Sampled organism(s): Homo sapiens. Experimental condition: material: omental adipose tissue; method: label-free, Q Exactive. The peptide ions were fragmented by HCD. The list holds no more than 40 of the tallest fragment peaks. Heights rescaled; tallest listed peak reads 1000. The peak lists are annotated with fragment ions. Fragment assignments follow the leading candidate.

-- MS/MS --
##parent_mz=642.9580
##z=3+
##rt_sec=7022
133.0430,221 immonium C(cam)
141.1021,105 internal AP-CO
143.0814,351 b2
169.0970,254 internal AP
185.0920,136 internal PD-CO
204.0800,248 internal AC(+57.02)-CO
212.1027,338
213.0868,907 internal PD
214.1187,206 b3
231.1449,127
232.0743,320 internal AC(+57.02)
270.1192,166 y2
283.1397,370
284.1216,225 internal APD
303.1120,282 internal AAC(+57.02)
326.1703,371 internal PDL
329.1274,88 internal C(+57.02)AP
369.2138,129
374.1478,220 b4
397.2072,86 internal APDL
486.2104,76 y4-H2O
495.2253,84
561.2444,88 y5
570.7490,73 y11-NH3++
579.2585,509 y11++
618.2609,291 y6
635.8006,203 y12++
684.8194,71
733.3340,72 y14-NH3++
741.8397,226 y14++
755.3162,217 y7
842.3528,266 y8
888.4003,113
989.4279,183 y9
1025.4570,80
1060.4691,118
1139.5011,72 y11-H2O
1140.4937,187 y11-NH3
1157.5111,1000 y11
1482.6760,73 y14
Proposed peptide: AAAC(+57.02)APDLPAFSHGGFSHN (99%)
Monoisotopic mass: 1925.8479 Da | Matched intensity: 84% | Source protein: Amine oxidase [copper-containing] 3 (AOC3, Q16853) | Protein positions: 745-763 | Measured neutral mass: 1925.852 Da | Order taken from the database: P6-D7, P9-A10, G15-S17, H18-N19